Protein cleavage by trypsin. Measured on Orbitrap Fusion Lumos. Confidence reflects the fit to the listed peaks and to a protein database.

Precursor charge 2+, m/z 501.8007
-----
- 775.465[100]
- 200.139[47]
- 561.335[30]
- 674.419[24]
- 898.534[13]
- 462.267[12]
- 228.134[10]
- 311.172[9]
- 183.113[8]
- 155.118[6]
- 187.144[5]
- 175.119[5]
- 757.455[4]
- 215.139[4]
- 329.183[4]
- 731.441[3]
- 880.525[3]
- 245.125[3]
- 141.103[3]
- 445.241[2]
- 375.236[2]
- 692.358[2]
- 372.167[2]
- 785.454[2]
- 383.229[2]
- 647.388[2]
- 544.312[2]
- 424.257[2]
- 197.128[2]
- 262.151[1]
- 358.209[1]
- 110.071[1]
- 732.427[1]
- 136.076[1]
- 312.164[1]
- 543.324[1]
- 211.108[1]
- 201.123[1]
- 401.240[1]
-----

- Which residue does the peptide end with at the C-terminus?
  Arginine, i.e. R.

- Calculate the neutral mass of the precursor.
  Computed: 1001.587 Da. Method: (m/z − 1.00728) × 2.

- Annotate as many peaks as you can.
  175.12 (y1 +R), 262.15 (y2 +S), 375.24 (y3 +L), 462.27 (y4 +S), 561.34 (y5 +V), 674.42 (y6 +I), 775.47 (y7 +T), 228.13 (b2 +NI), 329.18 (b3 +T), 245.13 (y2-NH3), 358.21 (y3-NH3), 445.24 (y4-NH3), 543.32 (y5-H2O), 544.31 (y5-NH3), 757.46 (y7-H2O), 211.11 (b2-NH3), 311.17 (b3-H2O), 424.26 (b4-H2O), 200.14 (a2), 183.11 (SL-H2O internal), 187.14 (IT-CO internal), 197.13 (IT-H2O internal), 201.12 (SL internal), 215.14 (IT internal), 401.24 (TIVS internal)

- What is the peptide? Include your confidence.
  NITIVSLSR (0.99)